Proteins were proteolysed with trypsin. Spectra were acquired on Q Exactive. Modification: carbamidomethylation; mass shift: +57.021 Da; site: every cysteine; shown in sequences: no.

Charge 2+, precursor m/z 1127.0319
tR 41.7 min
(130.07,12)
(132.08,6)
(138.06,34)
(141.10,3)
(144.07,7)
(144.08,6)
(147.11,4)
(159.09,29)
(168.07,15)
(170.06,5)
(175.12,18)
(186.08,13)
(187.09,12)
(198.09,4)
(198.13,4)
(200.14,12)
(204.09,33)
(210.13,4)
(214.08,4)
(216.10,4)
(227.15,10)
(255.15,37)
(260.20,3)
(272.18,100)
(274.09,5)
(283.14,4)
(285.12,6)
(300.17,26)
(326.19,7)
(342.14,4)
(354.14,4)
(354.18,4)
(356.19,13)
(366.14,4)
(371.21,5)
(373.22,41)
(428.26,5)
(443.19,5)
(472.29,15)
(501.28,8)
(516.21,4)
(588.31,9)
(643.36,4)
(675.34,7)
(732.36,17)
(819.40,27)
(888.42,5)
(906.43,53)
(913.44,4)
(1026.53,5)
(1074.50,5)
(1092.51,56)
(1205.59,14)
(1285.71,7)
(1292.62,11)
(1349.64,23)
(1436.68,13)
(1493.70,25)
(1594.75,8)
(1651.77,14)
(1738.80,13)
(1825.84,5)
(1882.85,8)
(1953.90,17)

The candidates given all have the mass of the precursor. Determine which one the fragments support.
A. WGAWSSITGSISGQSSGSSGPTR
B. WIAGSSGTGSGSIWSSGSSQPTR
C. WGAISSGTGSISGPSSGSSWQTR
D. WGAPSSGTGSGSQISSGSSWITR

Option B, WIAGSSGTGSGSIWSSGSSQPTR. b and y ions matched in the spectrum: 2 for A, 22 for B, 10 for C and 1 for D.

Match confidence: 0.99
Assigned peaks:
W immonium: 159.09
y1: 175.12
int SQ-H2O: 198.09
int SQ: 216.10
a2: 272.18
b2: 300.17
y3-NH3: 356.19
b3: 371.21
y3: 373.22
y4: 501.28
y5: 588.31
y6: 675.34
y7: 732.36
y8: 819.40
y9-H2O: 888.42
y9: 906.43
y10-H2O: 1074.50
y10: 1092.51
y11: 1205.59
y12: 1292.62
y13: 1349.64
y14: 1436.68
y15: 1493.70
y16: 1594.75
y17: 1651.77
y18: 1738.80
y19: 1825.84
y20: 1882.85
y21: 1953.90